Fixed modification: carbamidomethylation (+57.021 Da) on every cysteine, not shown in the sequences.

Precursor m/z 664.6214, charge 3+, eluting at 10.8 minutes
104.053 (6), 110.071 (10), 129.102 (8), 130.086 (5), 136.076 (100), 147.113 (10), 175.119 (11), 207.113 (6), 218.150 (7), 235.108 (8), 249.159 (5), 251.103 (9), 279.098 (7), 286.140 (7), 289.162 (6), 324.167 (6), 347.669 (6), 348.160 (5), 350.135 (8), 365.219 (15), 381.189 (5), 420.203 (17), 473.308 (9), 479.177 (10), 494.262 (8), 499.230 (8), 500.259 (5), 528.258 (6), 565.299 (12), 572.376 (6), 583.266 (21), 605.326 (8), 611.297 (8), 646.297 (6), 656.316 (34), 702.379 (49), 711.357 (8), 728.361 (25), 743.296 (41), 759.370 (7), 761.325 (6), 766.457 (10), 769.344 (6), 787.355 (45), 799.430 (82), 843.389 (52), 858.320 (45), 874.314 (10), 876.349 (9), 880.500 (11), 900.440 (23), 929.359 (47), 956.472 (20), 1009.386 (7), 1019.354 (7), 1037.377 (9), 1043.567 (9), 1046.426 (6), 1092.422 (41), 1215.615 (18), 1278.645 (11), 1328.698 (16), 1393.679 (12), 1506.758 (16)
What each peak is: 175.12 y1, 289.16 y2, 420.20 y3, 583.27 y4, 743.30 y5, 858.32 y6, 929.36 y7, 1092.42 y8, 324.17 b3, 381.19 b4, 528.26 b5, 656.32 b6, 787.36 b7, 900.44 b8, 769.34 b7-H2O, 500.26 a5, 207.11 int(YA-CO), 235.11 int(YA), 350.14 int(YAD), 104.05 Imm-M, 110.07 Imm-H, 136.08 Imm-Y
Interpretation: SVHGFQMLYADCYMNR (very strong)
Modifications: only the fixed ones
Elemental formula: C86H126N24O25S3
Monoisotopic mass: 1990.8488 Da
Error: -3.2 ppm
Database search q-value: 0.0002
Measured neutral mass: 1990.842 Da
Order taken from the database: S1-H3

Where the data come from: The sample: material: cells. Proteins were digested with trypsin. What were the spectra measured on? Orbitrap Fusion Lumos.